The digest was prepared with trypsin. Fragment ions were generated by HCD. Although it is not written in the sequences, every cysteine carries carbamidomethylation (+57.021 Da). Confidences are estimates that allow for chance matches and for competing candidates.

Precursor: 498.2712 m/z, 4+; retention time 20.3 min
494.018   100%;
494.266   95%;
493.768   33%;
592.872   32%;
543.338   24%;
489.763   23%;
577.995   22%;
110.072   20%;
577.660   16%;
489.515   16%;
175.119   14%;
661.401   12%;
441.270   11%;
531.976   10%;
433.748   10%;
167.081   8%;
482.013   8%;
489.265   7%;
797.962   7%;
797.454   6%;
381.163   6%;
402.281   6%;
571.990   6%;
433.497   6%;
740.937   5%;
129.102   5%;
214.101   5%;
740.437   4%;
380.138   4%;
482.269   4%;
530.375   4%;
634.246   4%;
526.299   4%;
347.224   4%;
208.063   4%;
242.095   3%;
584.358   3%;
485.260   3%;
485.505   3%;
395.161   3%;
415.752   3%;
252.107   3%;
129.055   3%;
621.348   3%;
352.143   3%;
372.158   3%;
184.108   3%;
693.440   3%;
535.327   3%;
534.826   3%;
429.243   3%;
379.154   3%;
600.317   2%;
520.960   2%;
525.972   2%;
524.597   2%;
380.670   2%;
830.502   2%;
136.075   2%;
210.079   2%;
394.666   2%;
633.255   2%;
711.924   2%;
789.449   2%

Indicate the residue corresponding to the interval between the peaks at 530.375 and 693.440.
Observed difference: 163.065. Matching residue: tyrosine (Y). Residue mass: 163.063.

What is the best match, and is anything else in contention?
- QMHNGTHVVRHYKVKR - almost certain

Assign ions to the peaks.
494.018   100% parent-NH3^4+;
494.266   95% parent-NH3^4+ isotope;
493.768   33% parent-H2O^4+;
592.872   32% y9^2+;
543.338   24% y8^2+;
489.763   23% ?;
577.995   22% y14^3+ isotope;
110.072   20% immonium H;
577.660   16% y14^3+;
489.515   16% ?;
175.119   14% y1;
661.401   12% y10^2+;
441.270   11% y10^3+;
531.976   10% y13^3+;
433.748   10% y14^4+ isotope;
167.081   8% ?;
482.013   8% ?;
489.265   7% ?;
797.962   7% y13^2+ isotope;
797.454   6% y13^2+;
381.163   6% ?;
402.281   6% y3;
571.990   6% ?;
433.497   6% y14^4+;
740.937   5% y12^2+ isotope;
129.102   5% ?;
214.101   5% ?;
740.437   4% y12^2+;
380.138   4% b3-NH3;
482.269   4% ?;
530.375   4% y4;
634.246   4% ?;
526.299   4% ?;
347.224   4% y5^2+;
208.063   4% ?;
242.095   3% b2-H2O;
584.358   3% y9-NH3^2+;
485.260   3% ?;
485.505   3% ?;
395.161   3% b7-NH3^2+;
415.752   3% y6^2+;
252.107   3% int(HN);
129.055   3% ?;
621.348   3% ?;
352.143   3% ?;
372.158   3% ?;
184.108   3% ?;
693.440   3% y5;
535.327   3% y8-NH3^2+ isotope;
534.826   3% y8-NH3^2+;
429.243   3% ?;
379.154   3% b3-H2O;
600.317   2% ?;
520.960   2% ?;
525.972   2% ?;
524.597   2% ?;
380.670   2% ?;
830.502   2% y6;
136.075   2% immonium Y;
210.079   2% ?;
394.666   2% b7-H2O^2+;
633.255   2% ?;
711.924   2% y11^2+;
789.449   2% ?